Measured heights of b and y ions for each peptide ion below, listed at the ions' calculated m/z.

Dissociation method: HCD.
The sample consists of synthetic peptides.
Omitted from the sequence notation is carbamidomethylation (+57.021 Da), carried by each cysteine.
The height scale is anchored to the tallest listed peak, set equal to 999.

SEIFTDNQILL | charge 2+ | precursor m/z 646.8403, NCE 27
BEGIN PEAKS
> [132.10 279] <y1+>
> [217.08 732] <b2+>
> [245.19 999] <y2+>
> [330.17 306] <b3+>
> [935.41 942] <b8+>
> [1048.49 413] <b9+>
END PEAKS

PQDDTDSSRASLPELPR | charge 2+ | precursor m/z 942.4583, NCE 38
BEGIN PEAKS
> [175.12 288] <y1+>
> [226.12 212] <b2+>
> [272.17 353] <y2+>
> [341.15 106] <b3+>
> [385.26 524] <y3+>
> [456.17 111] <b4+>
> [514.30 24] <y4+>
> [557.22 15] <b5+>
> [563.32 42] <y10++>
> [580.74 23] <b11++>
> [606.84 999] <y11++>
> [611.35 464] <y5+>
> [637.29 25] <b12++>
> [664.35 26] <y12++>
> [672.25 103] <b6+>
> [714.88 707] <y13++>
> [724.44 103] <y6+>
> [750.33 73] <b14++>
> [772.39 562] <y14++>
> [811.47 164] <y7+>
> [829.90 80] <y15++>
> [882.50 282] <y8+>
> [893.93 22] <y16++>
> [1002.41 50] <b9+>
> [1160.48 58] <b11+>
> [1212.67 24] <y11+>
> [1273.57 87] <b12+>
> [1499.66 175] <b14+>
> [1612.74 20] <b15+>
> [1709.80 18] <b16+>
END PEAKS

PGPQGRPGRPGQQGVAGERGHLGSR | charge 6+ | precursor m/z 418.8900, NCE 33
BEGIN PEAKS
> [155.08 175] <b2+>
> [175.12 183] <y1+>
> [262.15 63] <y2+>
> [297.16 59] <b6++>
> [319.17 480] <y3+>
> [347.18 83] <y10+++>
> [391.72 49] <y7++>
> [395.88 73] <b12+++>
> [432.26 171] <y4+>
> [438.57 78] <b13+++>
> [452.25 40] <b9++>
> [457.57 224] <b14+++>
> [484.75 380] <y9++>
> [520.27 999] <y10++>
> [533.28 189] <b17+++>
> [569.81 132] <y11++>
> [593.32 55] <b6+>
> [598.32 118] <y12++>
> [626.34 85] <y6+>
> [639.34 74] <y19+++>
> [647.34 40] <b20+++>
> [685.86 47] <b14++>
END PEAKS

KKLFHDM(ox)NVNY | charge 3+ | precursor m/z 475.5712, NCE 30
BEGIN PEAKS
> [129.10 170] <b2++>
> [182.08 585] <y1+>
> [257.20 38] <b2+>
> [296.12 72] <y2+>
> [370.28 26] <b3+>
> [385.22 32] <b6++>
> [458.74 107] <b7++>
> [515.76 999] <b8++>
> [517.35 41] <b4+>
> [565.29 504] <b9++>
> [622.32 430] <b10++>
> [654.41 48] <b5+>
> [769.44 52] <b6+>
> [916.47 14] <b7+>
> [1030.51 10] <b8+>
END PEAKS

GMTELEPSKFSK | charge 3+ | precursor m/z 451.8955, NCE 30
BEGIN PEAKS
> [147.11 89] <y1+>
> [189.07 155] <b2+>
> [234.14 70] <y2+>
> [290.12 33] <b3+>
> [347.20 320] <y6++>
> [381.21 128] <y3+>
> [468.26 82] <y8++>
> [509.31 74] <y4+>
> [532.78 80] <y9++>
> [583.31 180] <y10++>
> [596.34 110] <y5+>
> [693.39 999] <y6+>
> [822.44 169] <y7+>
> [935.52 245] <y8+>
> [1064.56 11] <y9+>
END PEAKS

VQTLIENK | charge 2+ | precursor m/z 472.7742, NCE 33
BEGIN PEAKS
> [147.11 149] <y1+>
> [228.13 865] <b2+>
> [252.14 6] <y4++>
> [261.16 900] <y2+>
> [308.69 33] <y5++>
> [329.18 170] <b3+>
> [359.21 3] <y6++>
> [390.20 590] <y3+>
> [423.24 13] <y7++>
> [442.27 23] <b4+>
> [503.28 560] <y4+>
> [555.35 2] <b5+>
> [616.37 261] <y5+>
> [717.41 999] <y6+>
> [845.47 94] <y7+>
END PEAKS

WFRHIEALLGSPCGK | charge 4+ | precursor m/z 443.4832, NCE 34
BEGIN PEAKS
> [147.11 279] <y1+>
> [204.13 109] <y2+>
> [231.11 252] <y4++>
> [274.63 19] <y5++>
> [314.16 67] <b4++>
> [314.16 67] <b7+++>
> [364.16 399] <y3+>
> [370.70 84] <b5++>
> [435.22 491] <b6++>
> [461.22 662] <y4+>
> [470.74 999] <b7++>
> [490.26 20] <b3+>
> [527.29 309] <b8++>
> [548.25 60] <y5+>
> [583.83 15] <b9++>
> [605.27 151] <y6+>
> [612.34 20] <b10++>
> [627.32 191] <b4+>
> [740.40 46] <b5+>
> [869.44 92] <b6+>
> [940.48 188] <b7+>
> [1053.56 72] <b8+>
END PEAKS

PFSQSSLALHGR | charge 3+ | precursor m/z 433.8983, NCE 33
BEGIN PEAKS
> [175.12 374] <y1+>
> [185.10 235] <y3++>
> [232.14 318] <y2+>
> [241.65 104] <y4++>
> [245.13 237] <b2+>
> [277.16 119] <y5++>
> [332.16 145] <b3+>
> [369.20 846] <y3+>
> [377.22 227] <y7++>
> [460.22 151] <b4+>
> [482.28 761] <y4+>
> [528.28 230] <y10++>
> [553.32 999] <y5+>
> [601.82 108] <y11++>
> [666.40 234] <y6+>
> [753.44 501] <y7+>
> [840.47 666] <y8+>
END PEAKS

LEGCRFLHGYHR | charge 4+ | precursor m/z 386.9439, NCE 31
BEGIN PEAKS
> [156.59 13] <y2++>
> [175.12 368] <y1+>
> [238.12 14] <y3++>
> [243.13 42] <b2+>
> [266.63 56] <y4++>
> [312.18 119] <y2+>
> [335.16 324] <y5++>
> [391.71 18] <y6++>
> [415.87 25] <y9+++>
> [434.88 367] <y10+++>
> [465.24 38] <y7++>
> [475.24 154] <y3+>
> [477.89 312] <y11+++>
> [532.26 999] <y4+>
> [543.29 23] <y8++>
> [623.31 43] <y9++>
> [651.82 91] <y10++>
> [669.32 245] <y5+>
> [763.36 161] <b6+>
> [782.41 19] <y6+>
> [876.44 6] <b7+>
> [929.47 7] <y7+>
END PEAKS

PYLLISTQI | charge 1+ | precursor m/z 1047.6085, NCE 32
BEGIN PEAKS
> [260.16 63] <y2+>
> [261.12 466] <b2+>
> [374.21 999] <b3+>
> [487.29 748] <b4+>
> [600.38 199] <b5+>
> [687.41 64] <b6+>
END PEAKS

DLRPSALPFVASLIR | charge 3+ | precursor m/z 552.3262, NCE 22
BEGIN PEAKS
> [175.12 19] <y1+>
> [229.12 23] <b2+>
> [288.20 32] <y2+>
> [320.67 35] <b6++>
> [329.72 54] <y6++>
> [377.22 135] <b7++>
> [385.22 23] <b3+>
> [401.29 53] <y3+>
> [425.74 238] <b8++>
> [451.78 999] <y8++>
> [488.32 236] <y4+>
> [499.28 105] <b9++>
> [508.32 41] <y9++>
> [548.81 229] <b10++>
> [559.36 435] <y5+>
> [584.33 99] <b11++>
> [627.85 21] <b12++>
> [640.34 190] <b6+>
> [658.42 217] <y6+>
> [713.93 27] <y13++>
> [753.43 754] <b7+>
> [805.49 114] <y7+>
> [902.55 241] <y8+>
> [997.55 147] <b9+>
END PEAKS